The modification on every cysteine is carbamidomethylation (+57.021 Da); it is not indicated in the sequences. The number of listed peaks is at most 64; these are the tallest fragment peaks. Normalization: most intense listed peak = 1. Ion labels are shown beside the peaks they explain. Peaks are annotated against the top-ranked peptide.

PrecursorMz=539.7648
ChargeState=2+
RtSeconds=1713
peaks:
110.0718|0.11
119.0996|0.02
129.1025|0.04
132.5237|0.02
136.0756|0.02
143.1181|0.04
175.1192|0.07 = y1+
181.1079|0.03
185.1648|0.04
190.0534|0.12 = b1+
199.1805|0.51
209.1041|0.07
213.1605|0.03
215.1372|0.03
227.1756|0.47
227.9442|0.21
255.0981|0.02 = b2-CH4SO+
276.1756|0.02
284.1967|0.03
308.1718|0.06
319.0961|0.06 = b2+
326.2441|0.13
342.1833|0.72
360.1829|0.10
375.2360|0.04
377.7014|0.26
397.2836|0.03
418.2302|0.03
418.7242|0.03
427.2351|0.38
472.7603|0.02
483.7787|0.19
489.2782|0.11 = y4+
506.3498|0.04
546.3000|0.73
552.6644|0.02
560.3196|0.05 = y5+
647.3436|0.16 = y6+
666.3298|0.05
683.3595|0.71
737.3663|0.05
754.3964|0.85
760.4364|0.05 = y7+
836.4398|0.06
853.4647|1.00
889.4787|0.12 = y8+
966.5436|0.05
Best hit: (+42.01)-M(+15.99)ELSASVQR
Confidence: 0.90
PTMs: acetylation on the N-terminus and oxidation on M1 | Error: +2.4 ppm | Explained intensity: 10% | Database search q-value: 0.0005 | Protein: COMM domain-containing protein 3 (COMMD3, A0A0P6JAS9)

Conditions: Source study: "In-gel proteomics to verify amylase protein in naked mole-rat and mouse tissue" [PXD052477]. Species in the dataset: Mus musculus and Heterocephalus glaber. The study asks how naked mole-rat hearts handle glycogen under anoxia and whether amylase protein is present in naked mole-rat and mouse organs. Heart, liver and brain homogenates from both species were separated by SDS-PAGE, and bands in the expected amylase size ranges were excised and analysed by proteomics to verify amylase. The sample: extract: in-gel tryptic digest. Proteins were digested with trypsin. Precursors were fragmented using HCD; instrument: Orbitrap Exploris 480.